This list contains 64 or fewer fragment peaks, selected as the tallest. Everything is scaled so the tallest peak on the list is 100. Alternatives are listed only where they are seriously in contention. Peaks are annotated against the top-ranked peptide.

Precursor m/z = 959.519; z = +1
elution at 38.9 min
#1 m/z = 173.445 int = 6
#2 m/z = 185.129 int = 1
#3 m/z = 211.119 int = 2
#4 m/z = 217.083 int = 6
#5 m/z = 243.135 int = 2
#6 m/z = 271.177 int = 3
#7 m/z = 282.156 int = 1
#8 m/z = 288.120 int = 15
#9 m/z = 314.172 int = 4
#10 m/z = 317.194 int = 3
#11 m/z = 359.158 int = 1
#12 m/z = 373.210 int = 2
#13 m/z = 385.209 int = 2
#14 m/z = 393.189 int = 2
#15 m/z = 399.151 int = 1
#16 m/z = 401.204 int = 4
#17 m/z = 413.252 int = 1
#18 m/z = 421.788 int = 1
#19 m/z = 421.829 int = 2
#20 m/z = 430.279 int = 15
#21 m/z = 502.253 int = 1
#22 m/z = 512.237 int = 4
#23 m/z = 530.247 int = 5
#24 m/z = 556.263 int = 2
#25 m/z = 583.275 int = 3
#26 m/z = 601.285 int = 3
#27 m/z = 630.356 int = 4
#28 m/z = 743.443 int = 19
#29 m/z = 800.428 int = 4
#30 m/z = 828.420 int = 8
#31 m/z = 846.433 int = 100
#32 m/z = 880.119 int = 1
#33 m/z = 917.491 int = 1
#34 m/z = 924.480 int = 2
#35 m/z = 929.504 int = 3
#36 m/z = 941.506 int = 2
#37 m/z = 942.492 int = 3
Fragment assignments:
- y4, 430.279
- y7, 743.443
- b2, 217.083
- b3, 288.120
- b4, 401.204
- b5, 530.247
- b6, 601.285
- b8, 828.420
- y4-NH3, 413.252
- b5-H2O, 512.237
- b6-H2O, 583.275
- a4, 373.210
- a5, 502.253
- a8, 800.428
- precursor-H2O, 941.506
- precursor-NH3, 942.492
- internal-EAL, 314.172
- internal-ALEA, 385.209
Peptide: SEALEAARI [secure]
Theoretical neutral mass: 958.5084 Da
Intensity explained: 42%
Backbone bonds with an ion: 6 of 8
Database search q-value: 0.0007
Residues the ladder does not order: S1-E2, A7-R8

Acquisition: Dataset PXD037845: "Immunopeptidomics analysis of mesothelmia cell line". The sample under study is from Homo sapiens. No enzymatic digestion preceded the measurement of these peptides. Instrument = Orbitrap Fusion.